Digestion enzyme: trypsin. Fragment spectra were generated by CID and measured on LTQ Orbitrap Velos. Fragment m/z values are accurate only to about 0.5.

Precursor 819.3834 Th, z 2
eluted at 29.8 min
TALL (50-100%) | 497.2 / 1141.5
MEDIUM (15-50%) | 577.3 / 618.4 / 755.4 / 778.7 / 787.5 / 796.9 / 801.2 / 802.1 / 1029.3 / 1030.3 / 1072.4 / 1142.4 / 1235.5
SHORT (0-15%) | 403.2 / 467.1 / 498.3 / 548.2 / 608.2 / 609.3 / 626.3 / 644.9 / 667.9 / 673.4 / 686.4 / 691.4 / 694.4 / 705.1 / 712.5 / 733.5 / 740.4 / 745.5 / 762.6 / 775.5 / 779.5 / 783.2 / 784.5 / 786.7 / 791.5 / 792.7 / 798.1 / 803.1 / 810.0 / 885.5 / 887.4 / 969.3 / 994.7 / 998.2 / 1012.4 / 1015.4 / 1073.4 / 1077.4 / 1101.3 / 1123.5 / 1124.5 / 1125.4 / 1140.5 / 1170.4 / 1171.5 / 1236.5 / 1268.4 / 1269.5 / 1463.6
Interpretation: TAMVYGQM(+15.99)NEPPGAR (probable)
Calculated mass: 1636.7338 Da
Precursor error: +11.3 ppm
Intensity explained: 46%
Bond coverage: 10 of 14
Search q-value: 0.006
Measured neutral mass: 1636.752 Da
Peak assignments: 497.2 = y5; 1141.5 = b10; 1072.4 = y10; 1235.5 = y11; 1142.4 = b10 iso1; 618.4 = y11++; 733.5 = y13++; 1123.5 = b10-H2O; 498.3 = y5 iso1; 1073.4 = y10 iso1; 740.4 = y7; 608.2 = y6-H2O; 1124.5 = b10-H2O iso1; 887.4 = y8; 667.9 = y12++; 1463.6 = b14; 1236.5 = y11 iso1; 548.2 = b5-H2O; 626.3 = y6; 1012.4 = b9; 403.2 = b4; 1015.4 = y9